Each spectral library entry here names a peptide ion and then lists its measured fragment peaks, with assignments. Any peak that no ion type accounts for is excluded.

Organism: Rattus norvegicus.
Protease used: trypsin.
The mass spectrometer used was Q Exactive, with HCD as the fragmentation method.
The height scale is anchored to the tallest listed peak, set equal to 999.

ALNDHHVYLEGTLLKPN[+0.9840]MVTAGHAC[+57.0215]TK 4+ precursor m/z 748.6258
147.112 (160) = y1
157.134 (521) = a2
185.128 (332) = b2
213.087 (103) = int(PN[+0.9840])
215.140 (106) = int(TL)
242.187 (203) = int(LK)
243.135 (77) = int(LE)
248.161 (89) = y2
254.150 (153) = int(GTL-18)
272.162 (133) = int(GTL)
308.648 (76) = y5^2
343.161 (278) = int(LND)
344.128 (103) = int(PN[+0.9840]M)
394.197 (113) = b7^2
408.192 (168) = y3
423.199 (139) = y8^2
475.727 (377) = b8^2
479.228 (198) = y4
532.270 (185) = b9^2
551.260 (89) = b5
596.790 (227) = b10^2
616.284 (182) = y5
625.304 (95) = b11^2
644.293 (501) = y12^2
666.822 (262) = b12-18^2
673.309 (375) = y6
675.824 (173) = b12^2
688.315 (409) = b6
708.338 (135) = y13^2
723.361 (102) = b13-18^2
744.349 (349) = y7
787.384 (494) = b7
845.392 (477) = y8
900.453 (327) = y17^2
944.457 (183) = y9
950.444 (394) = b8
964.983 (158) = y18^2
1021.527 (105) = y19^2
1063.522 (168) = b9
1075.502 (436) = y10
1190.528 (160) = y11
1192.559 (159) = b10
1269.573 (141) = y12-18
1287.579 (999) = y12
1332.635 (80) = b12-18
1576.801 (94) = b14
Confidence in the match: confident, 99%

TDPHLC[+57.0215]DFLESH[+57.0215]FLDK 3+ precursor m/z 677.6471
147.113 (999) = y1
189.088 (214) = a2
217.081 (285) = b2
262.140 (405) = y2
375.225 (174) = y3
522.295 (374) = y4
605.624 (387) = y14^3
623.264 (264) = int(PHLC[+57.0215]D)
716.364 (184) = y5
770.327 (281) = int(PHLC[+57.0215]DF)
803.401 (317) = y6
859.416 (269) = y13^2
914.424 (194) = y7-18
932.452 (432) = y7
986.394 (189) = b8
1045.536 (175) = y8
Confidence in the match: fairly confident, 90%